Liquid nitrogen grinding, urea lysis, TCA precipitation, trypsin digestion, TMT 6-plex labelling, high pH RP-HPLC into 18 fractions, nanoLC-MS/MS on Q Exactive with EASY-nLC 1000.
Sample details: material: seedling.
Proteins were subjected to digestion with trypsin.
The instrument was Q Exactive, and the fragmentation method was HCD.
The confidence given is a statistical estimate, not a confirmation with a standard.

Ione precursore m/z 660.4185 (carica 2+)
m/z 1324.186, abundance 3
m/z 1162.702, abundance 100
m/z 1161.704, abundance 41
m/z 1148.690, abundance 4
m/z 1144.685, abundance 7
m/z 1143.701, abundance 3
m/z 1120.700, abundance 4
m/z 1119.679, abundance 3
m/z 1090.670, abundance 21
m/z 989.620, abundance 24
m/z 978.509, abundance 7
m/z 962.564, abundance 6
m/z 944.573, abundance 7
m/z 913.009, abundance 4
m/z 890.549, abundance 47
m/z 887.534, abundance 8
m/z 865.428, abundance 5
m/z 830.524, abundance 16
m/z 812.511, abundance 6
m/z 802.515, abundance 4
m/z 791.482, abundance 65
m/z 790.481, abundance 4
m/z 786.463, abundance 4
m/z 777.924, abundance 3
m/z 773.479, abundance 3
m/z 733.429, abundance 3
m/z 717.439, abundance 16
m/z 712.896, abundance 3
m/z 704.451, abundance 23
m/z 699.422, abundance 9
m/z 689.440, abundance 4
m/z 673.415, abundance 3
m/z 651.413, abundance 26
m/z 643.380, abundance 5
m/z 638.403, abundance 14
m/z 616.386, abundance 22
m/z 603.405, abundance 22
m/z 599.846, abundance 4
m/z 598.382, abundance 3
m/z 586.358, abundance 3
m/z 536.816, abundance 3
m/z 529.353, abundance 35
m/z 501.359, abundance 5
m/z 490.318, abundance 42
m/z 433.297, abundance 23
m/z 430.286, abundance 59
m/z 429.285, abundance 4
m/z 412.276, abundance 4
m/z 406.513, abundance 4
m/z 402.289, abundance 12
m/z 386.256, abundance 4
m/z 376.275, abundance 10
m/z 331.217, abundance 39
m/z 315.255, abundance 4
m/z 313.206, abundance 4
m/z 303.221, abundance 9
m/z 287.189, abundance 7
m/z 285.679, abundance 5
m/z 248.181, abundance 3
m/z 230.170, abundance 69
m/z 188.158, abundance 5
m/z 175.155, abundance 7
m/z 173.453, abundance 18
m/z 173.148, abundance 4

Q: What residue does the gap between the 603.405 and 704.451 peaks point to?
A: Gap 101.046: threonine (T), residue mass 101.048.

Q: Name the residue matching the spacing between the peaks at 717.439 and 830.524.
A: The interval measures 113.085 and matches leucine or isoleucine (L/I), residue mass 113.084.

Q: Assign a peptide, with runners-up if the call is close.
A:
* (tmt)-TVVSTLGGK(tmt), 0.99

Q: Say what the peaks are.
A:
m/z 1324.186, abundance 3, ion unassigned
m/z 1162.702, abundance 100, ion unassigned
m/z 1161.704, abundance 41, ion unassigned
m/z 1148.690, abundance 4, ion unassigned
m/z 1144.685, abundance 7, ion unassigned
m/z 1143.701, abundance 3, ion unassigned
m/z 1120.700, abundance 4, ion unassigned
m/z 1119.679, abundance 3, ion unassigned
m/z 1090.670, abundance 21, ion unassigned
m/z 989.620, abundance 24, ion y8
m/z 978.509, abundance 7, ion unassigned
m/z 962.564, abundance 6, ion unassigned
m/z 944.573, abundance 7, ion unassigned
m/z 913.009, abundance 4, ion unassigned
m/z 890.549, abundance 47, ion y7
m/z 887.534, abundance 8, ion b7
m/z 865.428, abundance 5, ion unassigned
m/z 830.524, abundance 16, ion b6
m/z 812.511, abundance 6, ion b6-H2O
m/z 802.515, abundance 4, ion unassigned
m/z 791.482, abundance 65, ion y6
m/z 790.481, abundance 4, ion unassigned
m/z 786.463, abundance 4, ion unassigned
m/z 777.924, abundance 3, ion unassigned
m/z 773.479, abundance 3, ion y6-H2O
m/z 733.429, abundance 3, ion unassigned
m/z 717.439, abundance 16, ion b5
m/z 712.896, abundance 3, ion unassigned
m/z 704.451, abundance 23, ion y5
m/z 699.422, abundance 9, ion b5-H2O
m/z 689.440, abundance 4, ion a5
m/z 673.415, abundance 3, ion unassigned
m/z 651.413, abundance 26, ion p-H2O(2+)
m/z 643.380, abundance 5, ion unassigned
m/z 638.403, abundance 14, ion unassigned
m/z 616.386, abundance 22, ion b4
m/z 603.405, abundance 22, ion y4
m/z 599.846, abundance 4, ion unassigned
m/z 598.382, abundance 3, ion b4-H2O
m/z 586.358, abundance 3, ion unassigned
m/z 536.816, abundance 3, ion unassigned
m/z 529.353, abundance 35, ion b3
m/z 501.359, abundance 5, ion a3
m/z 490.318, abundance 42, ion y3
m/z 433.297, abundance 23, ion y2
m/z 430.286, abundance 59, ion b2
m/z 429.285, abundance 4, ion unassigned
m/z 412.276, abundance 4, ion b2-H2O
m/z 406.513, abundance 4, ion unassigned
m/z 402.289, abundance 12, ion a2
m/z 386.256, abundance 4, ion unassigned
m/z 376.275, abundance 10, ion y1
m/z 331.217, abundance 39, ion b1
m/z 315.255, abundance 4, ion unassigned
m/z 313.206, abundance 4, ion unassigned
m/z 303.221, abundance 9, ion a1
m/z 287.189, abundance 7, ion unassigned
m/z 285.679, abundance 5, ion unassigned
m/z 248.181, abundance 3, ion unassigned
m/z 230.170, abundance 69, ion intact tag
m/z 188.158, abundance 5, ion unassigned
m/z 175.155, abundance 7, ion unassigned
m/z 173.453, abundance 18, ion unassigned
m/z 173.148, abundance 4, ion unassigned